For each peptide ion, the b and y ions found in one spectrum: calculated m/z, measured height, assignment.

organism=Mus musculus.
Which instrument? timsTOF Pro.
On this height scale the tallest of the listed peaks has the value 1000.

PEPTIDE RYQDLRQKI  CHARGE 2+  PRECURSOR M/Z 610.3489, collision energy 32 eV
m/z=448.230 | relInt=466 | annotation=b3
m/z=544.357 | relInt=274 | annotation=y4
m/z=563.257 | relInt=959 | annotation=b4
m/z=657.441 | relInt=1000 | annotation=y5
m/z=676.341 | relInt=986 | annotation=b5
m/z=772.468 | relInt=589 | annotation=y6
m/z=832.442 | relInt=260 | annotation=b6
m/z=900.526 | relInt=835 | annotation=y7
m/z=1063.589 | relInt=301 | annotation=y8

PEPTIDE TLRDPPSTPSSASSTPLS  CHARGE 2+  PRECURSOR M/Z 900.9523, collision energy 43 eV
m/z=316.187 | relInt=568 | annotation=y3
m/z=371.240 | relInt=432 | annotation=b3
m/z=417.234 | relInt=659 | annotation=y4
m/z=486.267 | relInt=1000 | annotation=b4
m/z=504.266 | relInt=466 | annotation=y5
m/z=591.298 | relInt=602 | annotation=y6
m/z=680.373 | relInt=534 | annotation=b6
m/z=749.368 | relInt=489 | annotation=y8
m/z=767.405 | relInt=580 | annotation=b7
m/z=868.452 | relInt=682 | annotation=b8
m/z=933.452 | relInt=614 | annotation=y10
m/z=1052.537 | relInt=932 | annotation=b10

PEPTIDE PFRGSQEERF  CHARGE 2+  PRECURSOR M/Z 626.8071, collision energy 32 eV
m/z=322.187 | relInt=319 | annotation=y2
m/z=401.230 | relInt=319 | annotation=b3
m/z=451.230 | relInt=1000 | annotation=y3
m/z=545.283 | relInt=181 | annotation=b5
m/z=580.273 | relInt=349 | annotation=y4
m/z=673.342 | relInt=578 | annotation=b6
m/z=795.363 | relInt=392 | annotation=y6
m/z=802.384 | relInt=108 | annotation=b7
m/z=852.385 | relInt=199 | annotation=y7
m/z=931.427 | relInt=295 | annotation=b8

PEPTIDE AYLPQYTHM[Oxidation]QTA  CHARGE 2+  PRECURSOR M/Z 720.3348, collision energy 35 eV
m/z=348.192 | relInt=500 | annotation=b3
m/z=466.197 | relInt=193 | annotation=y4
m/z=573.303 | relInt=298 | annotation=b5
m/z=603.256 | relInt=693 | annotation=y5
m/z=704.303 | relInt=526 | annotation=y6
m/z=867.367 | relInt=1000 | annotation=y7
m/z=974.473 | relInt=430 | annotation=b8
m/z=995.425 | relInt=728 | annotation=y8
m/z=1092.478 | relInt=737 | annotation=y9

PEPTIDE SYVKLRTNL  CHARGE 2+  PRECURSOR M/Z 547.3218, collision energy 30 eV
m/z=347.193 | relInt=125 | annotation=y3
m/z=350.171 | relInt=380 | annotation=b3
m/z=478.266 | relInt=277 | annotation=b4
m/z=503.294 | relInt=457 | annotation=y4
m/z=616.378 | relInt=777 | annotation=y5
m/z=744.473 | relInt=1000 | annotation=y6
m/z=747.451 | relInt=293 | annotation=b6
m/z=843.541 | relInt=875 | annotation=y7
m/z=848.499 | relInt=337 | annotation=b7

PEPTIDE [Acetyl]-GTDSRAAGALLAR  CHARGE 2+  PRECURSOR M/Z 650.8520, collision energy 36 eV
m/z=359.240 | relInt=803 | annotation=y3
m/z=543.361 | relInt=1000 | annotation=y5
m/z=559.247 | relInt=671 | annotation=b5
m/z=600.383 | relInt=934 | annotation=y6
m/z=630.284 | relInt=566 | annotation=b6
m/z=671.420 | relInt=684 | annotation=y7
m/z=701.321 | relInt=526 | annotation=b7
m/z=742.457 | relInt=921 | annotation=y8
m/z=758.343 | relInt=118 | annotation=b8
m/z=829.380 | relInt=763 | annotation=b9
m/z=942.464 | relInt=619 | annotation=b10
m/z=1055.548 | relInt=132 | annotation=b11

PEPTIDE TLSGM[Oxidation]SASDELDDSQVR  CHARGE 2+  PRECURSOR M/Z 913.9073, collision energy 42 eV
m/z=489.278 | relInt=1000 | annotation=y4
m/z=506.228 | relInt=422 | annotation=b5
m/z=664.297 | relInt=145 | annotation=b7
m/z=719.332 | relInt=265 | annotation=y6
m/z=751.329 | relInt=566 | annotation=b8
m/z=832.416 | relInt=253 | annotation=y7
m/z=866.356 | relInt=277 | annotation=b9
m/z=961.458 | relInt=108 | annotation=y8
m/z=1076.485 | relInt=446 | annotation=y9

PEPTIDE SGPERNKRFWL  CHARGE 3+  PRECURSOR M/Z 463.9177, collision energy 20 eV
m/z=371.156 | relInt=374 | annotation=b4
m/z=463.252 | relInt=428 | annotation=b8^2
m/z=465.250 | relInt=939 | annotation=y3
m/z=510.299 | relInt=775 | annotation=y7^2
m/z=536.786 | relInt=660 | annotation=b9^2
m/z=574.820 | relInt=401 | annotation=y8^2
m/z=621.351 | relInt=238 | annotation=y4
m/z=623.346 | relInt=1000 | annotation=y9^2
m/z=629.826 | relInt=381 | annotation=b10^2
m/z=641.300 | relInt=231 | annotation=b6
m/z=651.857 | relInt=626 | annotation=y10^2
m/z=749.446 | relInt=476 | annotation=y5
m/z=863.489 | relInt=122 | annotation=y6

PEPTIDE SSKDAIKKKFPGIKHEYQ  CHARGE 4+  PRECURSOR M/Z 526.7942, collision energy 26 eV
m/z=310.140 | relInt=353 | annotation=y2
m/z=409.214 | relInt=576 | annotation=y6^2
m/z=418.193 | relInt=748 | annotation=b4
m/z=429.756 | relInt=367 | annotation=b8^2
m/z=439.182 | relInt=475 | annotation=y3
m/z=486.251 | relInt=1000 | annotation=y8^2
m/z=489.230 | relInt=425 | annotation=b5
m/z=559.785 | relInt=871 | annotation=y9^2
m/z=567.338 | relInt=388 | annotation=b10^2
m/z=576.241 | relInt=324 | annotation=y4
m/z=602.314 | relInt=345 | annotation=b6
m/z=644.375 | relInt=655 | annotation=b12^2
m/z=687.880 | relInt=72 | annotation=y11^2
m/z=700.917 | relInt=381 | annotation=b13^2
m/z=704.336 | relInt=331 | annotation=y5
m/z=730.409 | relInt=230 | annotation=b7
m/z=808.470 | relInt=511 | annotation=y13^2
m/z=874.442 | relInt=166 | annotation=y7
m/z=901.502 | relInt=503 | annotation=y15^2
m/z=971.495 | relInt=266 | annotation=y8

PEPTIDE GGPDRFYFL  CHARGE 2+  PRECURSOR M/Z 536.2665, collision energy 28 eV
m/z=327.130 | relInt=73 | annotation=b4
m/z=442.234 | relInt=85 | annotation=y3
m/z=483.231 | relInt=222 | annotation=b5
m/z=589.302 | relInt=88 | annotation=y4
m/z=630.299 | relInt=392 | annotation=b6
m/z=745.403 | relInt=105 | annotation=y5
m/z=793.363 | relInt=1000 | annotation=b7
m/z=860.430 | relInt=183 | annotation=y6
m/z=940.431 | relInt=579 | annotation=b8
m/z=957.483 | relInt=165 | annotation=y7